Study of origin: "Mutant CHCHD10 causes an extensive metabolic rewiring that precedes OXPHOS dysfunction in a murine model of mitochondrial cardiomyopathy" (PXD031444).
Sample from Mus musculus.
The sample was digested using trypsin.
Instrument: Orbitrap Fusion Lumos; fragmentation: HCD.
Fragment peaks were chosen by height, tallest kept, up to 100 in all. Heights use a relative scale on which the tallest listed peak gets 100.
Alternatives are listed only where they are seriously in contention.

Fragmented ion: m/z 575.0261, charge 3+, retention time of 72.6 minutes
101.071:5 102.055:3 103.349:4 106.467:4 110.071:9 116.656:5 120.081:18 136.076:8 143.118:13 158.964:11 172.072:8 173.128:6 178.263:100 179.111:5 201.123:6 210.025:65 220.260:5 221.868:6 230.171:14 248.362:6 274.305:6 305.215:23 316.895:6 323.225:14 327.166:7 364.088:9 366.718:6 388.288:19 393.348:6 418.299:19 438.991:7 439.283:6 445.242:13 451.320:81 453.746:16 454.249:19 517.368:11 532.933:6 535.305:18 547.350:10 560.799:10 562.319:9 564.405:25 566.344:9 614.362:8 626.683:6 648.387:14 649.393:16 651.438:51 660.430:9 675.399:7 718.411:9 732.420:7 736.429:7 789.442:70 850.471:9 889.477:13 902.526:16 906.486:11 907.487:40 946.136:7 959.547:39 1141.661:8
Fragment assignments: y1 451.32, y2 564.41, y3 651.44, b2 562.32, b3 675.40, b4 732.42, b5 789.44, b6 902.53, b7 959.55, b9-H2O 1141.66, imm Q 101.07, imm E 102.06, tag ion 305.22
Proposed peptide: [TMTpro]-QELGGLGISIK[TMTpro], confident
Mods: a TMTpro tag on the N-terminus and a TMTpro tag on K11
Precursor error: +1.6 ppm
Bond coverage: 9 of 10
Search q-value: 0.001
Protein match: Beta-1-syntrophin (Sntb1, Q99L88)
Location: 117-127
Organism: Mus musculus
Observed mass: 1722.056 Da